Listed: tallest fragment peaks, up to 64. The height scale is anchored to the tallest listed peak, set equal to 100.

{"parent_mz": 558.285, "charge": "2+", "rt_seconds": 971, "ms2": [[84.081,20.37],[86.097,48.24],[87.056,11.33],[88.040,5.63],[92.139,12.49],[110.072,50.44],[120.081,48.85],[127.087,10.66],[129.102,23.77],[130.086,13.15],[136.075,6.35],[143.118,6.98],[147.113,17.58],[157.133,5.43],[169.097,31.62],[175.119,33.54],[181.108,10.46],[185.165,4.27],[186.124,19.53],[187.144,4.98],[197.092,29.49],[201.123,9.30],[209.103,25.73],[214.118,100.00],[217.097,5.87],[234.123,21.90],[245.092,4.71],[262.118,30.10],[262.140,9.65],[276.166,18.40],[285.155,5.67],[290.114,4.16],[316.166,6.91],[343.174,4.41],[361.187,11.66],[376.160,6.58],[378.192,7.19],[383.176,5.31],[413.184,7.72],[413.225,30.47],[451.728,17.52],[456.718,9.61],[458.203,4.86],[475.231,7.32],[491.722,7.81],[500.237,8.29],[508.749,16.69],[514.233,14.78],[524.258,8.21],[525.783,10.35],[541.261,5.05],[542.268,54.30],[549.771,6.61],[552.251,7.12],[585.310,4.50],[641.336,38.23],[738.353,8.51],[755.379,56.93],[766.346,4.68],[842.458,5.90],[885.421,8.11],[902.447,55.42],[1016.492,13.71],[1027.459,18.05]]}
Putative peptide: VNFNVEHTR
Confidence in the match: very strong
Alternative assignments: none found
Modified residues: none | Chemical formula: C48H74N16O15 | Calculated monoisotopic mass: 1114.5520 Da | Bond coverage: 8 of 8 | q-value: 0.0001 | Protein: DNA-directed RNA polymerase subunit alpha (rpoA, F4LSW3) | Observed mass: 1114.555 Da | Order not fixed by the main ion series: none
Interpreted peaks:
175.119 y1 +R
276.166 y2 +T
413.225 y3 +H
542.268 y4 +E
641.336 y5 +V
755.379 y6 +N
378.192 y6^2
902.447 y7 +F
451.728 y7^2
1016.492 y8 +N
508.749 y8^2
214.118 b2 +VN
361.187 b3 +F
475.231 b4 +N
524.258 y4-H2O
738.353 y6-NH3
885.421 y7-NH3
500.237 y8-NH3^2
197.092 b2-NH3
343.174 b3-H2O
458.203 b4-NH3
186.124 a2
549.771 prec-NH3^2
234.123 int NF-CO
262.118 int NF
376.160 int NFN
87.056 N immonium
110.072 H immonium
120.081 F immonium

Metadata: Experimental condition: organism: SEM1b microbial consortium (Ruminiclostridium thermocellum, Coprothermobacter proteolyticus, Methanothermobacter thermautotrophicus and others); material: cells from culture; medium: spruce cellulose medium; time: 23 h. Protease for the digest: trypsin. Instrument: Q Exactive; fragmentation: HCD.